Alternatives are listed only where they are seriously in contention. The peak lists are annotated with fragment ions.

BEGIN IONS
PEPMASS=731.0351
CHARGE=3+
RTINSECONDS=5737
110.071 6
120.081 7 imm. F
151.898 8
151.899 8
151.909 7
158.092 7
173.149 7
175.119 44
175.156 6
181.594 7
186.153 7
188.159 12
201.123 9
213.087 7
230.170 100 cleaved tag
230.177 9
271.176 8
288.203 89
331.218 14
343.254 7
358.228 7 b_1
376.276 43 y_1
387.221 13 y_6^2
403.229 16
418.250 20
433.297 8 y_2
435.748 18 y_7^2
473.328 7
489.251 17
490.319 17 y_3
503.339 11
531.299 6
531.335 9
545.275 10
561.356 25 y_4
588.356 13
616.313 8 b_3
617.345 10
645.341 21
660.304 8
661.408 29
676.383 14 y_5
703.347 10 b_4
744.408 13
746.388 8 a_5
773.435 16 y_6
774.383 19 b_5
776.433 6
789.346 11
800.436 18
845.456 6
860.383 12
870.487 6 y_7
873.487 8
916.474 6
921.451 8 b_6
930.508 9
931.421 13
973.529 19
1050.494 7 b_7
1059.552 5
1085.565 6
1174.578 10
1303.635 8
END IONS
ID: (+229.16)-QEESAFESPSPPDAGGK(+229.16) (99%)
Mods: a TMT 6/10/11-plex tag on the N-terminus and a TMT 6/10/11-plex tag on K17; Theoretical neutral mass: 2190.0846 Da; Error: -0.5 ppm; Explained intensity: 36%; Measured neutral mass: 2190.083 Da
Likely co-fragmented peptide: (+229.16)-SGDGVVTVDDLR [z=2] - 175.119 [y_1], 288.203 [y_2], 403.229 [y_3], 489.251 [b_3], 645.341 [b_5], 744.408 [b_6], 845.456 [b_7], 973.529 [y_9], 1059.552 [b_9], 1174.578 [b_10]

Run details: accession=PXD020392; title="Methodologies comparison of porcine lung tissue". Material from Sus scrofa domesticus was analysed. Lung proteins extracted by boiling in SDS/NP-40 lysis buffer, BCA and in-gel quantitation, TMT 11-plex labelling, peptide fractionation, Orbitrap LC-MS with MS2, SPS-MS3 or RTS-MS3 acquisition. The sample: material: lung tissue; tmt mix: control and hydrogen sulfide inhalation lung samples; fraction: fraction 4. Cleaved with trypsin. These are HCD spectra acquired on Orbitrap Fusion Lumos.